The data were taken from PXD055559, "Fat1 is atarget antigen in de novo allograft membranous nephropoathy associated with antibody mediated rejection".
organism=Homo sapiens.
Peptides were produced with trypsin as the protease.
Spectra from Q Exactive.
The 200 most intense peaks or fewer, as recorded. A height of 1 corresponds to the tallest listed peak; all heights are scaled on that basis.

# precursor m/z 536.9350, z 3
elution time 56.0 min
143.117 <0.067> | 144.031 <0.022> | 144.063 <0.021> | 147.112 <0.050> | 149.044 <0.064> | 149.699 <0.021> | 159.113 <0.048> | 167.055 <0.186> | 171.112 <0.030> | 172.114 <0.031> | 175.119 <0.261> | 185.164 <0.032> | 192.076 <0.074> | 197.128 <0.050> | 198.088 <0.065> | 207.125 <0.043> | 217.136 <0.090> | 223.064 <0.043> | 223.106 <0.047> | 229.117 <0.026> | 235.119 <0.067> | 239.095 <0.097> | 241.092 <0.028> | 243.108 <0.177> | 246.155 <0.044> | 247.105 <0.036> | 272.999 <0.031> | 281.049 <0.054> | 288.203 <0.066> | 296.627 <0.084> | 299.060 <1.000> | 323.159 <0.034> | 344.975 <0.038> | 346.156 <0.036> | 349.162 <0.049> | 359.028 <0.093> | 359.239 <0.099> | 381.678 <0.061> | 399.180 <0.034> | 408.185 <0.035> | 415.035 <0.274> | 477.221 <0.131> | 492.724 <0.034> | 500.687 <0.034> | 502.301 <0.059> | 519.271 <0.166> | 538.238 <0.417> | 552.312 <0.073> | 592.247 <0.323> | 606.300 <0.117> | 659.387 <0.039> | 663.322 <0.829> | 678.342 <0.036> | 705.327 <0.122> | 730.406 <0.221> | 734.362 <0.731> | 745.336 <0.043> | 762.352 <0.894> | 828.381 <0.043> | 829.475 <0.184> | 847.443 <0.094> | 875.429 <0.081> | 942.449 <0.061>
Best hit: (+26)-AHNQDLGLAGSC(cam)LAR (very likely, 90%)
Precursor error: -0.4 ppm
Intensity explained: 54%
Organism: Homo sapiens
Observed mass: 1607.783 Da
Peak assignments: 143.117 is int. LG-CO, 171.112 is int. LG, 175.119 is y1, 207.125 is a2, 229.117 is int. DL, 235.119 is b2, 243.108 is int. NQ, 246.155 is y2, 296.627 is b5(2+), 323.159 is y6-H2O(2+), 349.162 is b3, 359.239 is y3, 381.678 is b7(2+), 477.221 is b4, 519.271 is y4, 592.247 is b5, 606.300 is y5, 663.322 is y6, 705.327 is b6, 734.362 is y7, 745.336 is b7-NH3, 762.352 is b7, 847.443 is y8, 875.429 is b8